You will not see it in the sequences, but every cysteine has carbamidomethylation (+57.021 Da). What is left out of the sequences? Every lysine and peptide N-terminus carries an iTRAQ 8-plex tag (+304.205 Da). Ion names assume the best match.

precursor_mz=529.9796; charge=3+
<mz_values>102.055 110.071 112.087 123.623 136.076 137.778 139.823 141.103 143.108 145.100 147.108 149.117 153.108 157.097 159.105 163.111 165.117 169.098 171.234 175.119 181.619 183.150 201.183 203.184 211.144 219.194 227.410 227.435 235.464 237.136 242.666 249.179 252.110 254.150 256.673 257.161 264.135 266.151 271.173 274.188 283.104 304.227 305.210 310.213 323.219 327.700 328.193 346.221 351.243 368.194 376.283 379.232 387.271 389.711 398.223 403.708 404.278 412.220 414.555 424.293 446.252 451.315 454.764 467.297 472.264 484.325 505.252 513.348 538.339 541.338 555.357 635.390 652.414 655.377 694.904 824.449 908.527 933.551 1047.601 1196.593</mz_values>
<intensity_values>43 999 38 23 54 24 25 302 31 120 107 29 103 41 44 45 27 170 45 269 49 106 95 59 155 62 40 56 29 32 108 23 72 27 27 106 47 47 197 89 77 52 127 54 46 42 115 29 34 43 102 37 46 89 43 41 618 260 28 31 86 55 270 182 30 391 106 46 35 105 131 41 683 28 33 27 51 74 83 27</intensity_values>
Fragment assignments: {"175.119": "y1", "274.188": "y2", "387.271": "y3", "484.325": "y4", "242.666": "y4 2+", "555.357": "y5", "652.414": "y6", "933.551": "y9", "1047.601": "y10", "404.278": "b1", "541.338": "b2", "271.173": "b2 2+", "655.377": "b3", "328.193": "b3 2+", "412.220": "b5 2+", "257.161": "y2-NH3", "467.297": "y4-NH3", "538.339": "y5-NH3", "635.390": "y6-NH3", "403.708": "b5-NH3 2+", "376.283": "a1", "513.348": "a2", "141.103": "int PA-CO", "169.098": "int PA", "183.150": "int LP-CO", "211.144": "int LP", "252.110": "int HN", "266.151": "int PAP", "283.104": "int NE(-h2o)G", "310.213": "int PIV", "379.232": "int LPAP", "110.071": "immonium H", "112.087": "immonium R-NH3", "305.210": "whole tag"}
Peptide call: VHNE(-h2o)GLPAPIVR, probability 0.90
Modified residues: dehydration on E4; Precursor mass error: -1.9 ppm; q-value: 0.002; Measured neutral mass: 1586.917 Da; Residues the ladder does not order: E4-G5

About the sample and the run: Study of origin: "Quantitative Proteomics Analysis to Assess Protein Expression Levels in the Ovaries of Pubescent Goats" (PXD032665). The sample was sourced from Capra hircus. Digest: trypsin. The peptides were measured on Q Exactive HF.